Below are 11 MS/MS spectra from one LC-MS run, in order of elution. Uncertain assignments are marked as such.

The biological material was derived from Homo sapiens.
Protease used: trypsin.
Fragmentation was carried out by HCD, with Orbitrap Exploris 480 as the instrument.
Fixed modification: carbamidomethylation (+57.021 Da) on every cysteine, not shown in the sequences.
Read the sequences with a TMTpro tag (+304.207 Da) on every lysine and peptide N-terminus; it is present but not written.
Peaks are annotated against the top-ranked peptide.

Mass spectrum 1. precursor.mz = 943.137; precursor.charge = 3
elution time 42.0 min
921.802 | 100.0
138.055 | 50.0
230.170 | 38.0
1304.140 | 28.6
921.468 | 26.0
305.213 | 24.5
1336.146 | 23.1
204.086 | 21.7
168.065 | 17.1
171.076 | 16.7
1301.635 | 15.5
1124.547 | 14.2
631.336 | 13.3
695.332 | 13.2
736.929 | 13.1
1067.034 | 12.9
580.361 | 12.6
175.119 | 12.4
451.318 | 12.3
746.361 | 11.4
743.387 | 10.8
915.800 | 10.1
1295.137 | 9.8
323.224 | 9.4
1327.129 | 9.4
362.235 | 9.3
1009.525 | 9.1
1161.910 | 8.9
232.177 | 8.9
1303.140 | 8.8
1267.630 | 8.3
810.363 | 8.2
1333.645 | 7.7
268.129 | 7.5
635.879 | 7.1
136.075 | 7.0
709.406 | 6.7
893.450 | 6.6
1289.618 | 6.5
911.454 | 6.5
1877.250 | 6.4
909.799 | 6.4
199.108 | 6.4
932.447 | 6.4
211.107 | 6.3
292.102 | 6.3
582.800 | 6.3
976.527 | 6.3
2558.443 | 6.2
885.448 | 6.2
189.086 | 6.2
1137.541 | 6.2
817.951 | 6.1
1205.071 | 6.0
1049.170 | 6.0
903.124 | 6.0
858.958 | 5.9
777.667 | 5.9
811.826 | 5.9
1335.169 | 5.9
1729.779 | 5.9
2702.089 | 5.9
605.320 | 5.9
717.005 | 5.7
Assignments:
305.213 cleaved tag
451.318 y1
580.361 y2
631.336 b3-64
635.879 y5(2+)
695.332 b3
709.406 y3
736.929 y7(2+)
746.361 b4-64
810.363 b4
858.958 y9(2+)
921.802 precursor-64(3+)
1009.525 y12(2+)
1067.034 y13(2+)
1124.547 b14(2+)
Proposed sequence: M(+15.99)QN(+0.98)DTAEN(+0.98)ETTEKEEK
Confidence: favoured
Close rivals: M(+15.99)Q(+0.98)NDTAEN(+0.98)ETTEKEEK (outside chance)
Protein match: Caldesmon (CALD1, Q05682)
Location: 137-152

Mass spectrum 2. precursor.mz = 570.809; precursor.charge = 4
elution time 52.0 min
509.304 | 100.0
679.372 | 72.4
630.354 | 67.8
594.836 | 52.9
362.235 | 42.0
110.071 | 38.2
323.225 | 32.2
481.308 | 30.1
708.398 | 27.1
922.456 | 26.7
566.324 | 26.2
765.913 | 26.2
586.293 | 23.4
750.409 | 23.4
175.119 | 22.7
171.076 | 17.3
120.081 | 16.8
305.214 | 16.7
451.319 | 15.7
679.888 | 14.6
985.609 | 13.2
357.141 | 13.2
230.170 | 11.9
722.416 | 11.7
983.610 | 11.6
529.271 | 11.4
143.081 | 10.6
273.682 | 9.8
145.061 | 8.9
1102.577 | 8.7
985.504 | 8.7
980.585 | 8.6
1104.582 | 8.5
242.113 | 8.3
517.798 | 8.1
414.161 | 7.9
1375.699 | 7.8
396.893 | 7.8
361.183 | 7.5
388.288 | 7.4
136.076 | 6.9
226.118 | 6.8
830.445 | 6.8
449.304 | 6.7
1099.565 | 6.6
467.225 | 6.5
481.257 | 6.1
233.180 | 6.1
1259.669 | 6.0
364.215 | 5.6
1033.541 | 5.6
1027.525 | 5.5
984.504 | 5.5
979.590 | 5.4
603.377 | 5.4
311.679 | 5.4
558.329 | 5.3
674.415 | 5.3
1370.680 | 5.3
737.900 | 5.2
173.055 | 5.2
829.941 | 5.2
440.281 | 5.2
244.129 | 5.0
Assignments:
120.081 Imm-F
143.081 internal P(+15.99)G-28
145.061 internal DG-28
171.076 internal P(+15.99)G
173.055 internal DG
175.119 y1
226.118 internal GPA
242.113 internal P(+15.99)GA
305.214 cleaved tag
357.141 internal P(+15.99)GAD
361.183 y3
362.235 b1
396.893 y9(3+)
414.161 internal P(+15.99)GADG
481.308 a2
509.304 b2
529.271 y5
566.324 y8(2+)
586.293 y6
594.836 y9(2+)
603.377 internal GP(+15.99)K
630.354 y10(2+)
674.415 internal AGP(+15.99)K
679.372 b4
679.888 y11(2+)
708.398 y12(2+)
722.416 a5
750.409 b5
765.913 y13(2+)
829.941 y15(2+)
830.445 y15(2+) isotope
922.456 b7
Proposed sequence: GFP(+15.99)GADGVAGP(+15.99)KGPAGER
Confidence: favoured

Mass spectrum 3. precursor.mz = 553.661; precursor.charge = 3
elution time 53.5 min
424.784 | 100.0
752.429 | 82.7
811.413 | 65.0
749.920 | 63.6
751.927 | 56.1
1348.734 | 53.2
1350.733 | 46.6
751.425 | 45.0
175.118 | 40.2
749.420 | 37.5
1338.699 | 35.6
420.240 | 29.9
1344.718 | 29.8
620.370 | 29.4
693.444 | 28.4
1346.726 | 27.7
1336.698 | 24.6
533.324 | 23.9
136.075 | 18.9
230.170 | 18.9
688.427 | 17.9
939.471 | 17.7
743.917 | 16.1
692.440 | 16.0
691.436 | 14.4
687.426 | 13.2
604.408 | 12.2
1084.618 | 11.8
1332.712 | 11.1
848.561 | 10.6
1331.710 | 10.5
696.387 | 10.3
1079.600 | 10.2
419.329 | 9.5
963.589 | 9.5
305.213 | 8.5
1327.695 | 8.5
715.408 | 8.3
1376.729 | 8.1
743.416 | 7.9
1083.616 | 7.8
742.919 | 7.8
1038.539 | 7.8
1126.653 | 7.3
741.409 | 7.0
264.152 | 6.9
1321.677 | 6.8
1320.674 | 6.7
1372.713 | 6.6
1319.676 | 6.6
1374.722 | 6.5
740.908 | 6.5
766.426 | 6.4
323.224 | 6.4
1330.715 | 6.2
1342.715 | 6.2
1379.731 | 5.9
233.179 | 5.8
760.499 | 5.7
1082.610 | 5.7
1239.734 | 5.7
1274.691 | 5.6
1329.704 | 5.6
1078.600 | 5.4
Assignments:
136.075 Imm-Y
305.213 cleaved tag
420.240 b1
424.784 y5(2+)
533.324 b2
604.408 y2-17
620.370 y8(2+)
696.387 b3
760.499 y4-17
811.413 b4
848.561 y5
939.471 b6
963.589 y6
1038.539 b7
1126.653 y7
1239.734 y8
Proposed sequence: DLYDAGVKR(+14.02)
Confidence: uncertain

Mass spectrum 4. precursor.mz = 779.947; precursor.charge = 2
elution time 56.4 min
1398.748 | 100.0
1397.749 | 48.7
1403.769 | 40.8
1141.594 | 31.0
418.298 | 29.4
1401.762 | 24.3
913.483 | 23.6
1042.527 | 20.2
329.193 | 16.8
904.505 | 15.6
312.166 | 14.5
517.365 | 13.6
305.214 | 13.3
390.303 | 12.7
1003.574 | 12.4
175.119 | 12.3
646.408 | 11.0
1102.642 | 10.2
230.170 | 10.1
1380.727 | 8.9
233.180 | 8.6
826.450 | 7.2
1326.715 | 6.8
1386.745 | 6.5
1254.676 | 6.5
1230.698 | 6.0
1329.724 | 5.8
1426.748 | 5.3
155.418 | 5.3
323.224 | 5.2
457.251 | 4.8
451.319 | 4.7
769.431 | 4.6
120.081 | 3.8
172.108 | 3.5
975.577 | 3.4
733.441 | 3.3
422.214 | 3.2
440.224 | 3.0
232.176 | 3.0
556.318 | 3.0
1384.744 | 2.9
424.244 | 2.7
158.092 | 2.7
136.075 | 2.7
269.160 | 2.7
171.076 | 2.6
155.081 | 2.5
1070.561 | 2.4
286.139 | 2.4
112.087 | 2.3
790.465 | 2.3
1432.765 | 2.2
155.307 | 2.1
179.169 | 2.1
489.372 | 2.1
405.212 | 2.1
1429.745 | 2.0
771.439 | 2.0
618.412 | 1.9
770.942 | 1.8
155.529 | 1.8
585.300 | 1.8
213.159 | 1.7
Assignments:
112.087 Imm-R-17
155.081 internal PG
158.092 y1-17
175.119 y1
305.214 cleaved tag
312.166 y3-17
329.193 y3
390.303 a1
405.212 y9-17(2+)
418.298 b1
440.224 y4-17
457.251 y4
489.372 a2
517.365 b2
556.318 y5
618.412 a3
646.408 b3
733.441 b4
769.431 y8
770.942 precursor-18(2+)
771.439 precursor-17(2+)
790.465 b5
826.450 y9
904.505 b7
913.483 y10
975.577 a8
1003.574 b8
1042.527 y11
1102.642 b9
1141.594 y12
1230.698 b10
Proposed sequence: LVESGGGVVQPGR
Confidence: secure

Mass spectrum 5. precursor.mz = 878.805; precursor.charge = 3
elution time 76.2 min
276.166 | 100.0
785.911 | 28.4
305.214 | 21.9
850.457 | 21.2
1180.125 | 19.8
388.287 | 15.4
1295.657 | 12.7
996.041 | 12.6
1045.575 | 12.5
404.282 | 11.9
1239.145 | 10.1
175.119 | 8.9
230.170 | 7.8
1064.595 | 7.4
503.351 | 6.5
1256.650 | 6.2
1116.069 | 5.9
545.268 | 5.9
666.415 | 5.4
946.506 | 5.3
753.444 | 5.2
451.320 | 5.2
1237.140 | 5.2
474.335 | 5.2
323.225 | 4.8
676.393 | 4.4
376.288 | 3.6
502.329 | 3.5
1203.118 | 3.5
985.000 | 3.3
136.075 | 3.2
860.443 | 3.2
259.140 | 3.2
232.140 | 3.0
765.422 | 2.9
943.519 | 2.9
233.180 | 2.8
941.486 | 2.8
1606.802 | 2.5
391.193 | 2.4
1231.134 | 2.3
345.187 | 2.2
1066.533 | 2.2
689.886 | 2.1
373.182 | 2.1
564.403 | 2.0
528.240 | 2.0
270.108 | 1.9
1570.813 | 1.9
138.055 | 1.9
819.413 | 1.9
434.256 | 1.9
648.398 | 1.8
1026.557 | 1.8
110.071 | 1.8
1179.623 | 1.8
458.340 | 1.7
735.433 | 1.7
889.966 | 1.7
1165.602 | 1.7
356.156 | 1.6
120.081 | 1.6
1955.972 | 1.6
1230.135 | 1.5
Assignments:
136.075 Imm-Y
175.119 y1
259.140 y2-17
270.108 internal PGN(+0.98)
276.166 y2
305.214 cleaved tag
373.182 y3-18
376.288 a1
391.193 y3
404.282 b1
503.351 b2
528.240 y5-17
545.268 y5
648.398 b3-18
666.415 b3
689.886 b10(2+)
735.433 b4-18
753.444 b4
785.911 y15(2+)
889.966 b14(2+)
941.486 y18(2+)
943.519 y9
946.506 b15(2+)
985.000 y19(2+)
996.041 b16(2+)
1045.575 b17(2+)
1064.595 b7
1066.533 y20(2+)
1116.069 y21(2+)
1180.125 b20(2+)
1256.650 y12
1570.813 y15
Proposed sequence: VVYSPVDGTRPSESIVVPGN(+0.98)TR
Confidence: secure
Protein match: Collagen alpha-1(XII) chain (COL12A1, Q99715)
Location: 1966-1987

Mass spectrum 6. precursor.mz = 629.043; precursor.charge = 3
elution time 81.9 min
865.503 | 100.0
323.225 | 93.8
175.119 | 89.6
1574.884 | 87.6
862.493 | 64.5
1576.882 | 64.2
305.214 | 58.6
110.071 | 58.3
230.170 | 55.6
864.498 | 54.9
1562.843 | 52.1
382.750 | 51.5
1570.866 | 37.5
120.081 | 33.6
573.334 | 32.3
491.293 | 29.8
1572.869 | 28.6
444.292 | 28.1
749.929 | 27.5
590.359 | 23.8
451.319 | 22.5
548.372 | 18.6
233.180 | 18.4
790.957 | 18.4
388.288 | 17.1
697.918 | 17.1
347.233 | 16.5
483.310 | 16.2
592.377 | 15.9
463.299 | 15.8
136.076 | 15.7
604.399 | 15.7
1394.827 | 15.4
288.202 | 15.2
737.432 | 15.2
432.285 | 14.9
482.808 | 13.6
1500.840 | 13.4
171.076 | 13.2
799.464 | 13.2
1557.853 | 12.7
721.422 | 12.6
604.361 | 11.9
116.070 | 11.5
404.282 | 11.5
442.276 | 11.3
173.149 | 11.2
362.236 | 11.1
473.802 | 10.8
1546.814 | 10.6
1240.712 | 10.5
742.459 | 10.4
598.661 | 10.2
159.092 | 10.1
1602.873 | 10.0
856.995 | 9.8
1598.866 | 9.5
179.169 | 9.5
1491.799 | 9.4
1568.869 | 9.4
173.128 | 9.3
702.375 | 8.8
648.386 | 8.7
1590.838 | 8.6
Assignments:
120.081 Imm-F
159.092 Imm-W
175.119 y1
288.202 y2
305.214 cleaved tag
444.292 y4
463.299 a1
491.293 b1
573.334 y5
590.359 b2
648.386 y8(2+)
697.918 y9(2+)
721.422 b6(2+)
737.432 b3
749.929 b7(2+)
790.957 b8-17(2+)
799.464 b8(2+)
1394.827 y9
Proposed sequence: WVFKE(+14.02)EGVLR
Confidence: favoured

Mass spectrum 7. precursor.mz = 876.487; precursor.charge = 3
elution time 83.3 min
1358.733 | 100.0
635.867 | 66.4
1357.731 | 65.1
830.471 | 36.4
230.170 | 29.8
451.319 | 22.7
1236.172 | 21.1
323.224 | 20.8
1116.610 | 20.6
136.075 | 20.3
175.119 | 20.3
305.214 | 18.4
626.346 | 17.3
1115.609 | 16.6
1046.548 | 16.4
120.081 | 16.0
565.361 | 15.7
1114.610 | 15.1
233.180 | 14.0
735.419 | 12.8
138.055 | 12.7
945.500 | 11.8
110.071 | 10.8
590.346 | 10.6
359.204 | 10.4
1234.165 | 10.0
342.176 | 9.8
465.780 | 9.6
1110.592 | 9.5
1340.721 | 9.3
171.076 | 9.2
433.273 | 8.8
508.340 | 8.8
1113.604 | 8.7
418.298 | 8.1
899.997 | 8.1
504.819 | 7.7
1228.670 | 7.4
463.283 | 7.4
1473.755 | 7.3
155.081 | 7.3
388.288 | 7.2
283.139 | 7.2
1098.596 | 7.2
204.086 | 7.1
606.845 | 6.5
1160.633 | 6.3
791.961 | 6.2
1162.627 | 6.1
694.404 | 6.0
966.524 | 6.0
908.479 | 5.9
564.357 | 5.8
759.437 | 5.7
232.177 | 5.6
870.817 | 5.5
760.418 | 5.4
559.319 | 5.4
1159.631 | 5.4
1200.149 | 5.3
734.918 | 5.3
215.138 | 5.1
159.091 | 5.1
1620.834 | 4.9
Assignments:
120.081 Imm-F
175.119 y1
305.214 cleaved tag
342.176 y3-17
359.204 y3
433.273 b1
504.819 b3(2+)
559.319 y5
635.867 b5(2+)
734.918 b7(2+)
759.437 y7
830.471 y8
870.817 precursor-17(3+)
945.500 y9
1046.548 y10
1159.631 y11
1160.633 y11 isotope
1357.731 y13
1358.733 y13 isotope
Proposed sequence: QKE(+14.02)FDPTITDASLSLPSR
Confidence: favoured
Close rivals: QKEFD(+14.02)PTITDASLSLPSR (outside chance)
Protein match: Caldesmon (CALD1, Q05682)
Location: 118-135

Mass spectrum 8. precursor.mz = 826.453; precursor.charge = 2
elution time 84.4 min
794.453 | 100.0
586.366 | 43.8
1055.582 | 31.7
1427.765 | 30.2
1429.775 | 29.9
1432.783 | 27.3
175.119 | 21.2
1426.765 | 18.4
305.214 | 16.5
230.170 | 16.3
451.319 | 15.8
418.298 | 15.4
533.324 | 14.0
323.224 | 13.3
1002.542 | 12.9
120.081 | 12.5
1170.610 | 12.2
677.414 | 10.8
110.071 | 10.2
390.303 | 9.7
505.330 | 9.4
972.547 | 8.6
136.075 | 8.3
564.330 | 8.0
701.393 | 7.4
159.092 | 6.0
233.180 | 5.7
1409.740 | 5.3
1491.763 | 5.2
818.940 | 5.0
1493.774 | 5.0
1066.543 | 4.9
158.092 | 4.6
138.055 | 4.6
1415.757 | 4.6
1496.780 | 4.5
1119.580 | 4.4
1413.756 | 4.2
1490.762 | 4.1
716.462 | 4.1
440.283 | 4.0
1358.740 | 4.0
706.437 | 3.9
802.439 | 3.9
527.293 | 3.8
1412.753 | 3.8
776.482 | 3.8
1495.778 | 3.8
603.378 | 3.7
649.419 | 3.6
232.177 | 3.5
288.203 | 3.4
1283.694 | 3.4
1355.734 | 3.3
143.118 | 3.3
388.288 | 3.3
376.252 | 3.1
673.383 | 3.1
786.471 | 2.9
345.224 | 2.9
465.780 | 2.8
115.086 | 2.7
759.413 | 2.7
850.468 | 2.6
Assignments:
158.092 y1-17
175.119 y1
288.203 y2
305.214 cleaved tag
345.224 y3
390.303 a1
418.298 b1
505.330 a2
533.324 b2
586.366 y5
673.383 b4-64
701.393 y6
786.471 b5-64
794.453 precursor-64(2+)
802.439 y7
850.468 b5
972.547 y9
1002.542 b7-64
1055.582 y10-64
1066.543 b7
1119.580 y10
1170.610 y11-64
Proposed sequence: LN(+0.98)M(+15.99)GITDLQGLR
Confidence: secure

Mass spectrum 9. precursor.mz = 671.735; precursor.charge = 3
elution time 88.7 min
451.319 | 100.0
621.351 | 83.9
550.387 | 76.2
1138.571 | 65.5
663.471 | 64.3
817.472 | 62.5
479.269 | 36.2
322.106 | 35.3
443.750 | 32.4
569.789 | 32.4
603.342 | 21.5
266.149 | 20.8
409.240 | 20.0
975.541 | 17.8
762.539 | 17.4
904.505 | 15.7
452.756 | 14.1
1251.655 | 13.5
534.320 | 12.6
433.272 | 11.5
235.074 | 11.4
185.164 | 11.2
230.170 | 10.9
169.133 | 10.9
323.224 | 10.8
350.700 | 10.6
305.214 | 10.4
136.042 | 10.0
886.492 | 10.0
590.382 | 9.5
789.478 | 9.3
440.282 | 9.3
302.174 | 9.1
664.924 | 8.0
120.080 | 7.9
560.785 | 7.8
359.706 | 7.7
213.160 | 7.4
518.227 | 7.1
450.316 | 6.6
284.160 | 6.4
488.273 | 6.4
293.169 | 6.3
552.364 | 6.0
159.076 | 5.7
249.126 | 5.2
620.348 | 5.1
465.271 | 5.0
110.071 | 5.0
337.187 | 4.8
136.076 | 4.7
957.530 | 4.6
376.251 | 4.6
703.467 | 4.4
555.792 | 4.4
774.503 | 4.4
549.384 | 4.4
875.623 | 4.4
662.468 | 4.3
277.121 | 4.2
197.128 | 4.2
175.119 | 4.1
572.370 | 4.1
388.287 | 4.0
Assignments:
159.076 internal SA
169.133 internal PV-28
185.164 internal LV-28
197.128 internal PV
213.160 internal LV
235.074 internal AM(+31.99)
249.126 internal M(+31.99)L-28
266.149 internal SPV-18
277.121 internal M(+31.99)L
284.160 internal SPV
305.214 cleaved tag
322.106 internal SAM(+31.99)
433.272 b1
451.319 y1
518.227 internal PVSAM(+31.99)
534.320 b2
550.387 y2
603.342 b3-18
621.351 b3
663.471 y3
762.539 y4
789.478 a5
817.472 b5
875.623 y5
886.492 b6-18
904.505 b6
957.530 b7-18
975.541 b7
1138.571 b8
1251.655 b9
Proposed sequence: QTSPVSAM(+31.99)LVLVK
Confidence: probable
Protein match: EGF-containing fibulin-like extracellular matrix protein 1 (EFEMP1, Q12805)
Location: 441-453

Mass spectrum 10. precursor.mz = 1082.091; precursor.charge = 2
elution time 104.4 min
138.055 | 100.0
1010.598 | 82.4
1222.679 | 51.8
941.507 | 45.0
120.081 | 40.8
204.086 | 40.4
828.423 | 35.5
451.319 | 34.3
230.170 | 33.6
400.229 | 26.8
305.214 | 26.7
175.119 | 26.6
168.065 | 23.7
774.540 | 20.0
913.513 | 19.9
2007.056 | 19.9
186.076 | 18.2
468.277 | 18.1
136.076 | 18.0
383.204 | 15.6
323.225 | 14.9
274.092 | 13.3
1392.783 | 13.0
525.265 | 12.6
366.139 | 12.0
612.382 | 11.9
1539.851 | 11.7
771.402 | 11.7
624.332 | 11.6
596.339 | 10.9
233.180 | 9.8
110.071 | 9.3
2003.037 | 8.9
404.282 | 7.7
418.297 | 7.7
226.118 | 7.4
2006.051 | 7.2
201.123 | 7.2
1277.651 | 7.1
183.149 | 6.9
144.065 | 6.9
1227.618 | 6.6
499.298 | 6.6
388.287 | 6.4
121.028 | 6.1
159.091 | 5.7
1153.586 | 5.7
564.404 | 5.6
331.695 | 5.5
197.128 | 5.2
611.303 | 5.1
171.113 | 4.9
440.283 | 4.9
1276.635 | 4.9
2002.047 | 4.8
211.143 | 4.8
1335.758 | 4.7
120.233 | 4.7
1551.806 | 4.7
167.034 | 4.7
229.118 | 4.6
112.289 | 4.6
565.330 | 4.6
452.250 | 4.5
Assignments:
120.081 Imm-F
171.113 internal GI
175.119 y1
183.149 internal IP-28
197.128 internal VP
211.143 internal IP
226.118 internal PQ
305.214 cleaved tag
383.204 y3-17
400.229 y3
499.298 y4
525.265 b2
596.339 a3
611.303 internal PDGVLE
612.382 y5
624.332 b3
771.402 b4
828.423 b5
913.513 a6
941.507 b6
1010.598 y9
1153.586 b8
1222.679 y11
1335.758 y12
1392.783 y13
1539.851 y14
1551.806 b12
Proposed sequence: GM(+31.99)VFGIPDGVLELVPQR
Confidence: probable
Protein match: Basement membrane-specific heparan sulfate proteoglycan core protein (HSPG2, P98160)
Location: 486-502

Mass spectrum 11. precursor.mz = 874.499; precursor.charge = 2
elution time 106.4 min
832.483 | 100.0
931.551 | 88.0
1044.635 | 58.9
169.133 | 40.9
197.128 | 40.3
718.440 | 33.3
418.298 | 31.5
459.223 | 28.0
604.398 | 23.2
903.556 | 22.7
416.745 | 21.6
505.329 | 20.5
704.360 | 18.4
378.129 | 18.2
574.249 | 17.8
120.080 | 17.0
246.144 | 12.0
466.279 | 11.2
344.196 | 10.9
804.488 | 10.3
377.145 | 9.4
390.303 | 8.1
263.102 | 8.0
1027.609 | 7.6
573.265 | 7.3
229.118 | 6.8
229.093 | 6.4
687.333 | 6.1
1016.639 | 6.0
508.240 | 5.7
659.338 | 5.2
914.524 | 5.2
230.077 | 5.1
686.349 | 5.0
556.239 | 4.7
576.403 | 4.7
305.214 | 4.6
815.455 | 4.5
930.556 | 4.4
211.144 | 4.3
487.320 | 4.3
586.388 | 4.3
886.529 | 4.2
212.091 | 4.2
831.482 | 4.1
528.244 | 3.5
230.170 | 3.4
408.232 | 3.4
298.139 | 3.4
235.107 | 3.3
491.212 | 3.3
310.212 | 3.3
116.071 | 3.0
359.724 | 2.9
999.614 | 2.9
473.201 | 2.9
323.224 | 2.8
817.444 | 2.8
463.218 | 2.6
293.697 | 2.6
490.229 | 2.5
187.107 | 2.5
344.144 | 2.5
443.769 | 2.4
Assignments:
120.080 Imm-F
169.133 internal PV-28
187.107 internal SV
197.128 internal PV
211.144 internal LP
229.093 internal NN
229.118 y2-17
230.077 internal DN
235.107 internal FD-28
246.144 y2
263.102 internal FD
305.214 cleaved tag
310.212 internal VLP
344.144 y3-17
344.196 internal PVF
377.145 internal FDN
390.303 a1
418.298 b1
459.223 internal PVFD
487.320 b2-18
490.229 y4-18
491.212 y4-17
505.329 b2
508.240 y4
573.265 internal PVFDN
576.403 a3
586.388 b3-18
604.398 b3
686.349 y6-18
687.333 y6-17
704.360 y6
718.440 b4
804.488 a5
815.455 b5-17
817.444 y7
832.483 b5
903.556 a6
914.524 b6-17
931.551 b6
1016.639 a7
1027.609 b7-17
1044.635 b7
Proposed sequence: ISVNNVLPVFDNL
Confidence: secure
Protein match: Cathepsin D (CTSD, P07339)
Location: 206-218